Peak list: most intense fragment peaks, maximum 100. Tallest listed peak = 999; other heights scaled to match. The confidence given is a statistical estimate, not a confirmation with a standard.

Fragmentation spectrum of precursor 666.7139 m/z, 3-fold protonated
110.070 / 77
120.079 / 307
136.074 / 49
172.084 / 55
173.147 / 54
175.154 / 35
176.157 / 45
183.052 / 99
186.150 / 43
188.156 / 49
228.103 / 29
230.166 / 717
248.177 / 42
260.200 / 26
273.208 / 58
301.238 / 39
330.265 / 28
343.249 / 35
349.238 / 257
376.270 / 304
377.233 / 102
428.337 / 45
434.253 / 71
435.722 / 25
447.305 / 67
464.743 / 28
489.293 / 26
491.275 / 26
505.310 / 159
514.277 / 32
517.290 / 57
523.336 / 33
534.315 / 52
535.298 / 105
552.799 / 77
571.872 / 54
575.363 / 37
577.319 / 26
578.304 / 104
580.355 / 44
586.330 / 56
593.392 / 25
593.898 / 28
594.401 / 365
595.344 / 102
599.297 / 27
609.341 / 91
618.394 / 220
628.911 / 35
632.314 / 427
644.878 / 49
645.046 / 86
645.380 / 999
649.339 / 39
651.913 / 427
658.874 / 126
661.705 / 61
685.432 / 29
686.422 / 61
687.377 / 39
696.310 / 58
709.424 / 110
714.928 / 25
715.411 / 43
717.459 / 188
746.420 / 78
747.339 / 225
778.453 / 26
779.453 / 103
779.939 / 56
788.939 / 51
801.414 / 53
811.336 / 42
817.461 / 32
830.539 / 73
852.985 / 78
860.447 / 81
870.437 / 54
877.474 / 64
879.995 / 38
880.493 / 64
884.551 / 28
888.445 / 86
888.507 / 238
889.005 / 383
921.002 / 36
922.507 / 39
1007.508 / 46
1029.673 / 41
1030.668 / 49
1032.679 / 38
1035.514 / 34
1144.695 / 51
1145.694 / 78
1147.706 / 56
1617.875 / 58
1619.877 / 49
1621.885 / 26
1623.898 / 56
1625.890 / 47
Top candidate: [TMT6plex]-FGM[Oxidation]N[Deamidated]DK[TMT6plex]IVIEK[TMT6plex]
Confidence: 0.99
Runners-up: none in contention
Calculated mass: 1997.1476 Da
Explained intensity: 53%
Protein match: AP-2 complex subunit mu (Ap2m1, P84091)
Protein positions: 214-224
Organism: Mus musculus
Annotated peaks:
120.079  F immonium
230.166  tag ion
349.238  a1+
376.270  y1+
377.233  b1+
434.253  b2+
505.310  y2+
517.290  b3-CH4SO+
594.401  y6++
618.394  y3+
632.314  b4-CH4SO+
645.380  precursor-CH4SO+++
651.913  y7++
685.432  int(DK[TMT6plex]IV)
696.310  b4+
709.424  y8++
717.459  y4+
747.339  b5-CH4SO+
811.336  b5+
830.539  y5+
1621.885  y10+

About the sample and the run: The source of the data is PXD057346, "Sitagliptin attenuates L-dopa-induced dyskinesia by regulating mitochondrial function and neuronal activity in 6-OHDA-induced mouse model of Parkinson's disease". This sample is of Mus musculus origin. Sample details: run type: fraction series; material: striatum; mixed conditions: vehicle + L-dopa and sitagliptin + L-dopa; fraction: fraction 09. Proteolysis was carried out with trypsin. Acquired on Orbitrap Exploris 240 with HCD.